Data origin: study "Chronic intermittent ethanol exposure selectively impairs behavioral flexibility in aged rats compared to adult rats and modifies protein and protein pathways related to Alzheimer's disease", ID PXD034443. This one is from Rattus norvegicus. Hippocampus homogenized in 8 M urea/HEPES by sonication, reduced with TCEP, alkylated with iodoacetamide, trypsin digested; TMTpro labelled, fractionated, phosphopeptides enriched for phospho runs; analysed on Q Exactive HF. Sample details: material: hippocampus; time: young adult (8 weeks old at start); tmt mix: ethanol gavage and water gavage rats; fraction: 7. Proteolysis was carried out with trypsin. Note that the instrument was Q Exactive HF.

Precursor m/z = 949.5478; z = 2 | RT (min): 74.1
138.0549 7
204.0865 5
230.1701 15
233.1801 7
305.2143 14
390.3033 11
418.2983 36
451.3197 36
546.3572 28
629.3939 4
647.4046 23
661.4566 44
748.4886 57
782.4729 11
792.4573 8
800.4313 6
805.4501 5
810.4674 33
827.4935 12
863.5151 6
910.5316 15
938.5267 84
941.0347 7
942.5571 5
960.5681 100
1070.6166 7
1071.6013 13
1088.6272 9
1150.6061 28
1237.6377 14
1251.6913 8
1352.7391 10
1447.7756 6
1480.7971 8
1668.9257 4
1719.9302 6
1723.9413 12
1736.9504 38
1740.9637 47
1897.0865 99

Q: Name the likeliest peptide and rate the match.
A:
1) [TMTpro]-LQTYQPDSPLK[TMTpro] (99%)

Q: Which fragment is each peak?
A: 960.5681 [y(6)+] | 938.5267 [b(5)+] | 748.4886 [y(4)+] | 661.4566 [y(3)+] | 451.3197 [y(1)+] | 418.2983 [b(1)+] | 810.4674 [b(4)+] | 1150.6061 [b(7)+] | 546.3572 [b(2)+] | 647.4046 [b(3)+] | 910.5316 [a(5)+] | 305.2143 [cleaved tag] | 1237.6377 [b(8)+] | 1071.6013 [y(7)-NH3+] | 782.4729 [a(4)+] | 390.3033 [a(1)+] | 1352.7391 [y(9)+] | 1088.6272 [y(7)+] | 792.4573 [b(4)-H2O+] | 1251.6913 [y(8)+] | 1480.7971 [y(10)+] | 941.0347 [p-NH3++] | 1070.6166 [y(7)-H2O+] | 1447.7756 [b(10)+] | 863.5151 [y(5)+] | 942.5571 [y(6)-H2O+] | 629.3939 [b(3)-H2O+]

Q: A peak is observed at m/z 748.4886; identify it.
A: The peak at m/z 748.4886 belongs to y(4)+, i.e. the last 4 residues (SPLK), charge 1+.